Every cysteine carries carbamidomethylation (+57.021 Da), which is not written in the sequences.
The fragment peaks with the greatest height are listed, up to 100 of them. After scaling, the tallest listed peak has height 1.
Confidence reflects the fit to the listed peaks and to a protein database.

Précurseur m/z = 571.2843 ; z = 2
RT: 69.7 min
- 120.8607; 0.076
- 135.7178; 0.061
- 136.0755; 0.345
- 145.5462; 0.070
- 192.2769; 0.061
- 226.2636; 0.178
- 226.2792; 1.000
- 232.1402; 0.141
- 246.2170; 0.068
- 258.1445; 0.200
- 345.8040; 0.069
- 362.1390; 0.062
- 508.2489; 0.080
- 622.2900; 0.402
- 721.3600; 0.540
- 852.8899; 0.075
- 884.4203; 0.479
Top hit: SGLYVNFEGR
Match probability: 0.99
Alternative assignments: none in contention
Mods: none
Molecular formula: C51H76N14O16
Calculated mass: 1140.5564 Da
Bond coverage: 5 of 9
Annotation: {"y2": 232.1402, "y4": 508.2489, "y5": 622.2900, "y6": 721.3600, "y7": 884.4203, "b3": 258.1445, "imm(Y)": 136.0755}

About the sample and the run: The study covers Synechocystis sp. PCC 6803 and Chlamydomonas reinhardtii. The sample: extract: co-immunoprecipitation eluate, in-gel trypsin digest. The peptides result from digestion with trypsin. Fragmentation by HCD.